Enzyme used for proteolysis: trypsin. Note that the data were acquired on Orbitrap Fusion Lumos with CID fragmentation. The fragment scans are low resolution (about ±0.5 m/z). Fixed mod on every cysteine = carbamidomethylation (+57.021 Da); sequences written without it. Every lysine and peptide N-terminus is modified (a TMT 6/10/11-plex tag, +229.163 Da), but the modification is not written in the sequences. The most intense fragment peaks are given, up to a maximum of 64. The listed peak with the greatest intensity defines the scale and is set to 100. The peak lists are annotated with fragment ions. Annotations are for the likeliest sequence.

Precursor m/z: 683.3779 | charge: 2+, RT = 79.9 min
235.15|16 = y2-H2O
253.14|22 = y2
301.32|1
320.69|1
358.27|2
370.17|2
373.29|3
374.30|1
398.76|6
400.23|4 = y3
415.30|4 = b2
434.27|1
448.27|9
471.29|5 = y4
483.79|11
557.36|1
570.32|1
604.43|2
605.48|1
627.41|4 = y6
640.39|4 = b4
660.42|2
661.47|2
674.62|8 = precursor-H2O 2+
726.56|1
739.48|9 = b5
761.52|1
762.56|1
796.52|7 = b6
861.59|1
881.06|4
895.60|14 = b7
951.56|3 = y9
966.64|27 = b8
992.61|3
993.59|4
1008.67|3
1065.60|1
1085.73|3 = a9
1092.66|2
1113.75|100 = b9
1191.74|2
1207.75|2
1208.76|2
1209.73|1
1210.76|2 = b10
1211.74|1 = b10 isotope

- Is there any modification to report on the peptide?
  No, there is none to report.

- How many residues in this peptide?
  Its length is 11 residues.

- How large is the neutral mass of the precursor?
  1364.741 Da, from (m/z − 1.00728) × 2.

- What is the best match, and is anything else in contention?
  ANPQVGVAFPH 0.99

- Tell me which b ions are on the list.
  b2, b4, b5, b6, b7, b8, b9 and b10.

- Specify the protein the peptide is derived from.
  X-ray repair cross-complementing protein 5 (XRCC5, P13010), residues 401 to 411.